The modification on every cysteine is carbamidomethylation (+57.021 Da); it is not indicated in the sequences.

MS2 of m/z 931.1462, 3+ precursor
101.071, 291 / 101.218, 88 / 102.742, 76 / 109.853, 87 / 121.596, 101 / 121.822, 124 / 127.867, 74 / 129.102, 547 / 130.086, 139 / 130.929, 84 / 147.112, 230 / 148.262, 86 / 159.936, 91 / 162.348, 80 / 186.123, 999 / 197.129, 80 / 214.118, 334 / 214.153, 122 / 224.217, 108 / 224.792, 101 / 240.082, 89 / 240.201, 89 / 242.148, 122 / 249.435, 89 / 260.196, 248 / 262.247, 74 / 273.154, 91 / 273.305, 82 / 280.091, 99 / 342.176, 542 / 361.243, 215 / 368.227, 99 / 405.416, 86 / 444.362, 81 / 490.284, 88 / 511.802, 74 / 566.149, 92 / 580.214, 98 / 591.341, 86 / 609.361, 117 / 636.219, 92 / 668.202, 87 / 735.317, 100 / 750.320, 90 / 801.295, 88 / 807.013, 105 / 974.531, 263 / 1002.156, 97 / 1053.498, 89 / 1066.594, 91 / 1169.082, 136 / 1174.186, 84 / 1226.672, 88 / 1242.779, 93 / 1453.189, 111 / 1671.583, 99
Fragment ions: y(1) +K = 147.112, y(2) +L = 260.196, y(3) +T = 361.243, y(5) +TF = 609.361, y(8) +HEV = 974.531, y(21) 2+ = 1169.082, b(2) +NV = 214.118, b(3) +Q = 342.176, y(1)-H2O = 129.102, y(1)-NH3 = 130.086, a(2) = 186.123, internal QI-CO = 214.153, internal QI = 242.148, internal GSK = 273.154, imm Q = 101.071
Peptide call: NVQIGSKFEGEGLDNTKHEVTFTLK (prob. 90%)
PTMs: none; Chemical formula: C123H195N33O41; Mass error: -0.7 ppm; Share of listed intensity explained: 54%; Cleavages seen: 8 of 24; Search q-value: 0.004

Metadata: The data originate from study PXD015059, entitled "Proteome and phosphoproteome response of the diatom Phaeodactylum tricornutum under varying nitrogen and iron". Conditions of this sample: organism: Phaeodactylum tricornutum; material: cells. The enzyme used for digestion was trypsin. The peptides were measured on LTQ Orbitrap Velos.